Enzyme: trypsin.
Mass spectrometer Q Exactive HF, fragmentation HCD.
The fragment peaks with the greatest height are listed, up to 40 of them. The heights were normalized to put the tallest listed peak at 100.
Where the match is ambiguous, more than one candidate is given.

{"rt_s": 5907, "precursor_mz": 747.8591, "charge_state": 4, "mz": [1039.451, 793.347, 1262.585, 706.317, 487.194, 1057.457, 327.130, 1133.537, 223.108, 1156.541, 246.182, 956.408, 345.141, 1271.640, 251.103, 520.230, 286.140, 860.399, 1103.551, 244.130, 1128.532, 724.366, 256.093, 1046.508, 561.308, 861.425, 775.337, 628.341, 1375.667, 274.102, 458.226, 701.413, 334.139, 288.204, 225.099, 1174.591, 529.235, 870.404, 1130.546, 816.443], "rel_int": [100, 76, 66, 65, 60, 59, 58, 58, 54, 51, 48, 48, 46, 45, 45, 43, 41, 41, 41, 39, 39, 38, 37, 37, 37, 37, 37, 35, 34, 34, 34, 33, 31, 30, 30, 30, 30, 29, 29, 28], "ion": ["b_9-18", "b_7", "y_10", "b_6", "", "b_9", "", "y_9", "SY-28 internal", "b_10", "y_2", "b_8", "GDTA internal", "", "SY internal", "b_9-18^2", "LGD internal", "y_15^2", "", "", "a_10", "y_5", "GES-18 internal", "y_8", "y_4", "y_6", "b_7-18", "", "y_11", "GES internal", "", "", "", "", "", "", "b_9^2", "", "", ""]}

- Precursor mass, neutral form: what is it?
  Mass (neutral) 2987.407 Da, computed as (m/z − 1.00728) × 4.

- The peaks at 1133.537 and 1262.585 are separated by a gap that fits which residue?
  With a residue mass of 129.043, glutamate (E) matches the gap of 129.048.

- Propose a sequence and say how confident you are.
  DRFTGESYTVLGDTAIESGQHYWEVK, probability 99%

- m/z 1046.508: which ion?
  m/z: 1046.508 | Ion: y_8 | Description: the last 8 residues (GQHYWEVK), charge 1+

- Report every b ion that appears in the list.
  b6, b7, b8, b9 and b10.

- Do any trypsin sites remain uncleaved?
  Total missed: 1 (after R2).